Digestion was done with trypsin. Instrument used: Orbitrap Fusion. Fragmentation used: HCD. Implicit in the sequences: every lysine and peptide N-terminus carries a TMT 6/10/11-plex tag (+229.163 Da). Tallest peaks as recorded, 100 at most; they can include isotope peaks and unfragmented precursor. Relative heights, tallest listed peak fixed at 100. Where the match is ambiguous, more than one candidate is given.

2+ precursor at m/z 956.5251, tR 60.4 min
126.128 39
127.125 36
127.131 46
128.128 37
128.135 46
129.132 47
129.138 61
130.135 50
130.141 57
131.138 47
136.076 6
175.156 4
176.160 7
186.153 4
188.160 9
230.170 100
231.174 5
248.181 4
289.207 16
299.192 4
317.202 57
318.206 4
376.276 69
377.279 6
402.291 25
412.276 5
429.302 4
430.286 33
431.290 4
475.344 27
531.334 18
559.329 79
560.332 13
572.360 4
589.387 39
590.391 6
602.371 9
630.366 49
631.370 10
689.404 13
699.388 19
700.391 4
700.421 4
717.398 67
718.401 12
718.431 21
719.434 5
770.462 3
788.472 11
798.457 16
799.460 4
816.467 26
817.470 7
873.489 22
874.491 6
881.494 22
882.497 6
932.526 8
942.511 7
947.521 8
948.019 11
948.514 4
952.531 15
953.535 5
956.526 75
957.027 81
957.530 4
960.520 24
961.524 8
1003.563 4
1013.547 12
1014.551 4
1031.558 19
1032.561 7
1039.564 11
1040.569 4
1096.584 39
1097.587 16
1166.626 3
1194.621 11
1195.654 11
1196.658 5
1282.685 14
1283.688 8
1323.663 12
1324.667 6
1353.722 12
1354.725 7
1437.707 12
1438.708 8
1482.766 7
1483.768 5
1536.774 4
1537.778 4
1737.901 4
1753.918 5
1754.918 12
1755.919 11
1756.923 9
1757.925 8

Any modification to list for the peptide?
No.

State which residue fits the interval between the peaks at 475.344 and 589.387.
Observed 114.043, residue mass 114.043, matched to asparagine (N).

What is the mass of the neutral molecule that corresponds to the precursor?
Using (m/z − 1.00728) × 2, the mass is 1911.036 Da.

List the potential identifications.
SIEASVGSAYENVK
Assignment confidence: very strong, 99%

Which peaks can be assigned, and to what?
mz,ion
230.170,cleaved tag
957.027,prec(2+) isotope
559.329,b3
956.526,prec(2+)
376.276,y1
717.398,b5
129.138,tag reporter
130.141,tag reporter
317.202,b1
130.135,tag reporter
630.366,b4
131.138,tag reporter
129.132,tag reporter
128.135,tag reporter
127.131,tag reporter
589.387,y3
1096.584,y8
126.128,tag reporter
128.128,tag reporter
127.125,tag reporter
430.286,b2
475.344,y2
816.467,b6
402.291,a2
960.520,b8
873.489,b7
881.494,y5
718.431,y4
1031.558,b9
699.388,b5-H2O
531.334,a3
289.207,a1
798.457,b6-H2O
1097.587,y8 isotope
952.531,y6
1282.685,y10
689.404,a5
560.332,b3 isotope
1323.663,b11
1353.722,y11
1013.547,b9-H2O
718.401,b5 isotope
1437.707,b12
1194.621,b10
788.472,a6
1195.654,y9
948.019,prec-NH3(2+)
1039.564,y7
631.370,b4 isotope
602.371,a4
1438.708,b12 isotope
947.521,prec-H2O(2+)
961.524,b8 isotope
1283.688,y10 isotope
932.526,a8
1482.766,y12
942.511,b8-H2O
1354.725,y11 isotope
817.470,b6 isotope
1032.561,b9 isotope
1324.667,b11 isotope
377.279,y1 isotope
590.391,y3 isotope
882.497,y5 isotope
874.491,b7 isotope
136.076,imm(Y)
1196.658,y9 isotope
231.174,cleaved tag isotope
719.434,y4 isotope
412.276,b2-H2O
1483.768,y12 isotope
953.535,y6 isotope
572.360,y3-NH3
1536.774,b13
1014.551,b9-H2O isotope
948.514,prec-NH3(2+) isotope
1003.563,a9
957.530,prec(2+) 2nd isotope
318.206,b1 isotope
1040.569,y7 isotope
431.290,b2 isotope
799.460,b6-H2O isotope
700.421,y4-H2O
700.391,b5-H2O isotope
1537.778,b13 isotope
1166.626,a10

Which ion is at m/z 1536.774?
The identity of the m/z 1536.774 peak is b13: the first 13 residues (SIEASVGSAYENV), charge 1+.

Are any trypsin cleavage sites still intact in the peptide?
No missed sites.

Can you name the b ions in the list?
b1, b2, b3, b4, b5, b6, b7, b8, b9, b10, b11, b12 and b13.

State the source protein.
Uncharacterized protein, isoform O (BcDNA:RH27395, A0A0B4K897), residues 307 to 320; it is shared, with other genes numbering 3.